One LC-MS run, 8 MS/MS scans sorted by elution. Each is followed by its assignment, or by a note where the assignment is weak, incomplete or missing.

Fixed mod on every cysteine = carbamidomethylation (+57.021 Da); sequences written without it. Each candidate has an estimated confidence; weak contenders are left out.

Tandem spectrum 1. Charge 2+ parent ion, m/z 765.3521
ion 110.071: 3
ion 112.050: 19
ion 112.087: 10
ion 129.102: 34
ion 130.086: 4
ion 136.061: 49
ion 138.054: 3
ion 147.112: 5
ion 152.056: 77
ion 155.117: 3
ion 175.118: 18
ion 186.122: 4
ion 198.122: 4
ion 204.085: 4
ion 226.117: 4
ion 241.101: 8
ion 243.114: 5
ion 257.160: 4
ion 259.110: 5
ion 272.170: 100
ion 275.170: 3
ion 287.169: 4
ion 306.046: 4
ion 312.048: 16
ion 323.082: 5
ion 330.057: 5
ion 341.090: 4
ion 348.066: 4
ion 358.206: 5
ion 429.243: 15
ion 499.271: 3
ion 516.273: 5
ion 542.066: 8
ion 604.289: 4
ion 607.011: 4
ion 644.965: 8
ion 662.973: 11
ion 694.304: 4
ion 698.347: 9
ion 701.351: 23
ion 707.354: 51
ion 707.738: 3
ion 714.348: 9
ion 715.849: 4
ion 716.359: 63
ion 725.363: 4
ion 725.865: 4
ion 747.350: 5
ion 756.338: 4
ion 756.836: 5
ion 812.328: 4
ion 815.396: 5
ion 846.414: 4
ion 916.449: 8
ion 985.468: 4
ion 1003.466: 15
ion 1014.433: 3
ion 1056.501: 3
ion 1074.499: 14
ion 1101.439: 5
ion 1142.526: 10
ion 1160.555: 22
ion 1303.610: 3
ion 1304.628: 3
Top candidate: KGTAASTTGASASS[+79.9663]PR (fairly high, 85%); or KGTAASTTGAS[+79.9663]ASSPR (very low, 10%)
Peak assignments for the leading candidate: 112.09 imm. R-NH3, 175.12 y1, 186.12 b2, 272.17 y2, 287.17 b3, 358.21 b4, 429.24 b5, 516.27 b6, 714.35 y8-H3PO4, 716.36 prec-H3PO4²⁺, 756.34 prec-H2O²⁺, 756.84 prec-NH3²⁺, 812.33 y8, 815.40 y9-H3PO4, 1003.47 y11-H3PO4, 1074.50 b13-NH3, 1160.56 b14-H3PO4, 1303.61 y15-H3PO4

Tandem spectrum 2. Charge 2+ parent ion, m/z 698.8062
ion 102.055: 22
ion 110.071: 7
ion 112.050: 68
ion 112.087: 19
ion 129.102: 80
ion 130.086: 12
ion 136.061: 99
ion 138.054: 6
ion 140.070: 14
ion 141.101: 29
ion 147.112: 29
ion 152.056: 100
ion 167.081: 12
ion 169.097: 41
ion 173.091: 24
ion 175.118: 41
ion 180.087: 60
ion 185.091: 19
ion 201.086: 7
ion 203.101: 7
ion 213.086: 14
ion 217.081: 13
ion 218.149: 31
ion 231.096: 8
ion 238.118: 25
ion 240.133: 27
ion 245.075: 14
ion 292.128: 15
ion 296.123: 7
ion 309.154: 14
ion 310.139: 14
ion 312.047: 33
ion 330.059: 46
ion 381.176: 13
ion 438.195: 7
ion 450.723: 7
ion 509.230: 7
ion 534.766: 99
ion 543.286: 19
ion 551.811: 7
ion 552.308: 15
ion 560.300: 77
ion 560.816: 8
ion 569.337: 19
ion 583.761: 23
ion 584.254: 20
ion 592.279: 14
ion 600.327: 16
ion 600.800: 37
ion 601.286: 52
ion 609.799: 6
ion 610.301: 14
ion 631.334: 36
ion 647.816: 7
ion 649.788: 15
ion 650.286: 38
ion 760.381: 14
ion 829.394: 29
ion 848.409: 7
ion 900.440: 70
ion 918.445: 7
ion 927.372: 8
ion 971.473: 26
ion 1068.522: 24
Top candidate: ETPAAS[+79.9663]EAPSSAAK (high, 99%)
Peak assignments: 102.06 a1, 129.10 y1-H2O, 130.09 y1-NH3, 147.11 y1, 203.10 a2, 213.09 b2-H2O, 218.15 y2, 231.10 b2, 240.13 PAA internal, 310.14 b3-H2O, 381.18 b4-H2O, 450.72 y10-H3PO4²⁺, 534.77 y12-H3PO4²⁺, 560.30 y6, 583.76 y12²⁺, 631.33 y7, 760.38 y8, 829.39 y9-H3PO4, 900.44 y10-H3PO4, 927.37 y9, 971.47 y11-H3PO4, 1068.52 y12-H3PO4

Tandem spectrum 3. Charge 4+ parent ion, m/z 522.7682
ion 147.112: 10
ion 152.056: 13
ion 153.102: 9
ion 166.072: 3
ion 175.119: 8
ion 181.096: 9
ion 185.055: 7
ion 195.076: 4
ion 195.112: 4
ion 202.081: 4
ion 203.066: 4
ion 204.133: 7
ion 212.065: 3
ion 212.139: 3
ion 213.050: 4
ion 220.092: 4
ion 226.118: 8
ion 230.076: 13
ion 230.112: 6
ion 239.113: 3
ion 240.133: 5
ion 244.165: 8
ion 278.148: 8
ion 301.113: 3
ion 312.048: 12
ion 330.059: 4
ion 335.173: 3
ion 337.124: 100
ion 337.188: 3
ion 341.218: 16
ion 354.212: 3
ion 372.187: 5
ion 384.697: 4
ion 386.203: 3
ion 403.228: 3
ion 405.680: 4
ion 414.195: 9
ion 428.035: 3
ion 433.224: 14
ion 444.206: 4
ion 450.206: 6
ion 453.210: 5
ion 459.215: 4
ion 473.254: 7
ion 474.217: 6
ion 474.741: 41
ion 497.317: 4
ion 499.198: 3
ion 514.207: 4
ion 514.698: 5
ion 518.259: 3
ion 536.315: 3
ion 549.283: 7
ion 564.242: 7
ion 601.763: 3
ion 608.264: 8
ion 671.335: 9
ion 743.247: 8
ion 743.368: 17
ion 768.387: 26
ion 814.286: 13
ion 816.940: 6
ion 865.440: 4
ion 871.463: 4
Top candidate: KTQPQKIS[+79.9663]PEKPQDQQK (fairly high, 90%)
Peak assignments: 147.11 y1, 212.14 b2-H2O, 372.19 y6²⁺, 386.20 y3-NH3, 403.23 y3, 518.26 y4, 549.28 y9²⁺, 743.37 y6, 816.94 y14-H3PO4²⁺, 871.46 y7

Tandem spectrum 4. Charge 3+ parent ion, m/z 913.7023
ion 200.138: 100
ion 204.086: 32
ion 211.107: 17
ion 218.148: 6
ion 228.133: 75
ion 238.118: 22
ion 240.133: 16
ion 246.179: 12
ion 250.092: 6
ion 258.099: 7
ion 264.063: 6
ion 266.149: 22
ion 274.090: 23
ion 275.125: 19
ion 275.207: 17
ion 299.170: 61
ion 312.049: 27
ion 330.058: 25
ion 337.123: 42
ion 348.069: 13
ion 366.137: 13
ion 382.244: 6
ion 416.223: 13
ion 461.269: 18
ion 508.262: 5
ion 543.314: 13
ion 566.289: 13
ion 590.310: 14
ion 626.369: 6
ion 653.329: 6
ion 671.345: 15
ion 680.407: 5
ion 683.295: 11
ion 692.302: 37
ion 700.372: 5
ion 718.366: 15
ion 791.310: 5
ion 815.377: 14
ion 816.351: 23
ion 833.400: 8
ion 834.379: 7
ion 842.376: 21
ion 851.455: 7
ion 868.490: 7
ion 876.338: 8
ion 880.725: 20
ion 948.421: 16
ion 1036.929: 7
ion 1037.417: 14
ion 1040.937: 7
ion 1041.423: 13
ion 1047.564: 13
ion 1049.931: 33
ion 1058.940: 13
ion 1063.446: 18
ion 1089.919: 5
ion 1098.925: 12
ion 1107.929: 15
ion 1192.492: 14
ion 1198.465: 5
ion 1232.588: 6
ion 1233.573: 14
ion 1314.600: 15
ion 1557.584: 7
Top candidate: NLAKPGVTSTS[+79.9663]DS[+79.9663]EEDDDQEGEKK (low, 40%); or NLAKPGVTST[+79.9663]S[+79.9663]DSEEDDDQEGEKK (very low, 25%); or NLAKPGVTST[+79.9663]SDS[+79.9663]EEDDDQEGEKK (very low, 20%); or none of these (very low, 15%)
Peak assignments for the leading candidate: 200.14 a2, 211.11 b2-NH3, 228.13 b2, 275.21 y2, 299.17 b3, 382.24 KPGV internal, 461.27 y4, 590.31 y5, 680.41 b7, 718.37 y6, 815.38 y7-H2O, 833.40 y7, 851.46 b9-NH3, 868.49 b9, 948.42 y8, 1063.45 y9, 1107.93 y20-H3PO4²⁺, 1192.49 y10

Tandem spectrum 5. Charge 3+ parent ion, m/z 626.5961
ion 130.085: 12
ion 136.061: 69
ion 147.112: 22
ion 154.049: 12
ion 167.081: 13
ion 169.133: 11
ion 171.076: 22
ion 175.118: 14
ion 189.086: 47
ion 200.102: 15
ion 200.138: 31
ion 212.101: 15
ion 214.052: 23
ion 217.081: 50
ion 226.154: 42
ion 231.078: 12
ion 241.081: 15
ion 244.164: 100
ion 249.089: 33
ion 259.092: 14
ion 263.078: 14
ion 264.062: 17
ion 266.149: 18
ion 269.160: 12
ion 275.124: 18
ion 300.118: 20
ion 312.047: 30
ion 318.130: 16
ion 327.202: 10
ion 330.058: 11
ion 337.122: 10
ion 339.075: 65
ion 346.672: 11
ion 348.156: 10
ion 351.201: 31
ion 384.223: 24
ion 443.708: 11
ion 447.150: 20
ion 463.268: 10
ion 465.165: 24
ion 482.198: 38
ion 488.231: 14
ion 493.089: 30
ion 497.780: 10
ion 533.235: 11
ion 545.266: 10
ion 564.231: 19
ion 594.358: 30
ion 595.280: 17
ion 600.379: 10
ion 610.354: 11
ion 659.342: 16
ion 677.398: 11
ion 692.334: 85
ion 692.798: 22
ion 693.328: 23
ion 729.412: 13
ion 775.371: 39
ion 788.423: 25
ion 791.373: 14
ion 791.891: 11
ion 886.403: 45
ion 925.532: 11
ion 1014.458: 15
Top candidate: SETM[+15.9949]VNAQQT[+79.9663]PLGT[+79.9663]PK (high, 99%)
Peak assignments: 130.09 y1-NH3, 147.11 y1, 189.09 a2, 217.08 b2, 226.15 y2-H2O, 244.16 y2, 300.12 b3-H2O, 318.13 b3, 327.20 y3-H3PO4, 346.67 y6²⁺, 348.16 TM[+15.9949]V internal, 384.22 y4-H3PO4, 447.15 b4-H2O, 465.17 b4, 482.20 y4, 564.23 b5, 594.36 y6-H3PO4, 595.28 y5, 692.33 y6, 775.37 y7-H3PO4

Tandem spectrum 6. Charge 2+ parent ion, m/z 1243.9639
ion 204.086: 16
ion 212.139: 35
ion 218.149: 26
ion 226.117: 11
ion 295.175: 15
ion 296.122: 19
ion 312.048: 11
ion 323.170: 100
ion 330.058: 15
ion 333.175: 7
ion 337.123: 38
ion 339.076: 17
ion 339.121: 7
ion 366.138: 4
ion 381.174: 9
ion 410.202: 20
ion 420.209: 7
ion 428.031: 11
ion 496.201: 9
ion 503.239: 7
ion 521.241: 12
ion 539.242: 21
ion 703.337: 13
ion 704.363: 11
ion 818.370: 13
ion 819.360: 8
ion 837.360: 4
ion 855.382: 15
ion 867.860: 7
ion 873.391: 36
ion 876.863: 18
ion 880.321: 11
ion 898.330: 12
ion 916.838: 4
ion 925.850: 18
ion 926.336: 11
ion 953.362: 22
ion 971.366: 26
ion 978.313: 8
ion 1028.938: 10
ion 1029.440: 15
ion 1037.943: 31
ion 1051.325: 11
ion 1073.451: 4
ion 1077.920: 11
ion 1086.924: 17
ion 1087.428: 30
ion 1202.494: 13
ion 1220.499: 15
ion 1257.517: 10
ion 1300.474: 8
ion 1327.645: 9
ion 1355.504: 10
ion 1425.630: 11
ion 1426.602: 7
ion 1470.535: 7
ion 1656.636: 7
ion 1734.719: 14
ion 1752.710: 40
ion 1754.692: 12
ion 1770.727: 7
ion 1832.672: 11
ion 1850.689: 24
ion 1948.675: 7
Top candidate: ESPPQPPADDGS[+79.9663]EEPGSET[+79.9663]SDAK (low, 60%); or ESPPQPPADDGS[+79.9663]EEPGS[+79.9663]ETSDAK (very low, 20%); or ESPPQPPADDGS[+79.9663]EEPGSETS[+79.9663]DAK (very low, 10%)
Peak assignments for the leading candidate: 218.15 y2, 296.12 b3-H2O, 323.17 PPQ internal, 333.18 y3, 381.17 PPAD internal, 410.20 SPPQ internal, 420.21 y4, 496.20 PPADD internal, 503.24 y5-H3PO4, 539.24 b5, 873.39 y9-H3PO4, 925.85 y18-H3PO4²⁺, 953.36 y9-H2O, 971.37 y9, 1073.45 b11-H2O, 1086.92 y21-H3PO4²⁺, 1087.43 y21-H3PO4²⁺ M+1, 1355.50 y13-H3PO4, 1850.69 y18-H3PO4, 1948.68 y18

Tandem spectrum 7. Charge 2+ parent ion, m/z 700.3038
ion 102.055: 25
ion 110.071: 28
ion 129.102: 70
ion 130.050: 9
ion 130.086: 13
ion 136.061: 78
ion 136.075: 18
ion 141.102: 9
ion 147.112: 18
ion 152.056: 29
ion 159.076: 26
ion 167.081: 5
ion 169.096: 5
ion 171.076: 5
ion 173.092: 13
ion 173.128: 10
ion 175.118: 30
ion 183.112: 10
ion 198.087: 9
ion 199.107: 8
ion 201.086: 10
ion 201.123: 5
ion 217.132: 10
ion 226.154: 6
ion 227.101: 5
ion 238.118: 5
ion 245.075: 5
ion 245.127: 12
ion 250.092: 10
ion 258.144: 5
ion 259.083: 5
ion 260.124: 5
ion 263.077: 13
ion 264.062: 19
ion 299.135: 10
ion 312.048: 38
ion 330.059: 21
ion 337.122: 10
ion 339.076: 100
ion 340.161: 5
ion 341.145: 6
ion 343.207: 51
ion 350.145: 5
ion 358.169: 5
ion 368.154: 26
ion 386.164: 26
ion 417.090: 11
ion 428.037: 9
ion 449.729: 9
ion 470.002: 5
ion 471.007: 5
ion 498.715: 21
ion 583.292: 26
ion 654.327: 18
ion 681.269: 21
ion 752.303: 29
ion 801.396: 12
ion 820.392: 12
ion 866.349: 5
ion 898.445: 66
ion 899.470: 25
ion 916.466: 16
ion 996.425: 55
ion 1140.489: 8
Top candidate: TGTGSPFAGNS[+79.9663]PAR (high, 99%)
Peak assignments: 159.08 b2, 175.12 y1, 260.12 b3, 299.14 b4-H2O, 343.21 y3, 386.16 b5-H2O, 449.73 y9-H3PO4²⁺, 498.72 y9²⁺, 583.29 y6-H3PO4, 654.33 y7-H3PO4, 681.27 y6, 752.30 y7, 801.40 y8-H3PO4, 898.45 y9-H3PO4, 996.43 y9, 1140.49 y11

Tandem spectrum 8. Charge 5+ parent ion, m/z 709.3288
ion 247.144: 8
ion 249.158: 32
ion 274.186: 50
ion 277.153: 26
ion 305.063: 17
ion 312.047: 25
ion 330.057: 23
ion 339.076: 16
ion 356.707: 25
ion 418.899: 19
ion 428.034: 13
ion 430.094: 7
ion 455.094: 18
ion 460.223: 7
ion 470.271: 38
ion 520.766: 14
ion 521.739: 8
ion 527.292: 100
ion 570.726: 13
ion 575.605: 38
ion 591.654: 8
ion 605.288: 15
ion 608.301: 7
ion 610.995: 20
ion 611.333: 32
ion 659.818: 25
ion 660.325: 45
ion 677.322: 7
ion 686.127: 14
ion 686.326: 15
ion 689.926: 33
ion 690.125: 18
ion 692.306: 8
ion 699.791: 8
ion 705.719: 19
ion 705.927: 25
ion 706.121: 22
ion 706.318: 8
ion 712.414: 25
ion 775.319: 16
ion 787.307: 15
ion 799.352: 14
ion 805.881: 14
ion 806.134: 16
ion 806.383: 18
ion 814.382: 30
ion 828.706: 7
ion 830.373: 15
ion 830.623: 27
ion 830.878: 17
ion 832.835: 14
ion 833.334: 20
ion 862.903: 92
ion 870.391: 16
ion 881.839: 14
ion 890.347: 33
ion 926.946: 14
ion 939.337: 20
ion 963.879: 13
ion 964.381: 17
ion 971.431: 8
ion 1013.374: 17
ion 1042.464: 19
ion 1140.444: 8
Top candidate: HS[+79.9663]PGVSKEDSEEQTVKPGPEEGTSEEGKGPPTR (fairly high, 85%); or none of these (very low, 15%)
Peak assignments: 305.06 b2, 356.71 y7²⁺, 460.22 b5-H3PO4, 470.27 y4, 527.29 y5, 575.61 y17³⁺, 608.30 y12²⁺, 705.72 prec-H2O⁵⁺, 712.41 y7, 787.31 b14-H2O²⁺, 814.38 y16²⁺, 862.90 y17²⁺, 926.95 y18²⁺

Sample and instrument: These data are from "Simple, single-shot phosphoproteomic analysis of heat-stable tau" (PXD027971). Species in the dataset: Macaca mulatta and Rattus norvegicus. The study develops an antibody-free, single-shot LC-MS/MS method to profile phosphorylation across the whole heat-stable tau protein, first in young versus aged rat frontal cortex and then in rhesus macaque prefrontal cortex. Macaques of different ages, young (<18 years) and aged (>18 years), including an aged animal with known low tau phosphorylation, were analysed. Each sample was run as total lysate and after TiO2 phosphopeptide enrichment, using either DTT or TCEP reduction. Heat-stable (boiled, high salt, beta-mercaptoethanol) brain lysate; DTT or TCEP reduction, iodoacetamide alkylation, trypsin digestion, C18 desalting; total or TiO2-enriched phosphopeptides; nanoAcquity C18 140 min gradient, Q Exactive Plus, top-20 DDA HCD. Enzymatic digestion was performed using trypsin.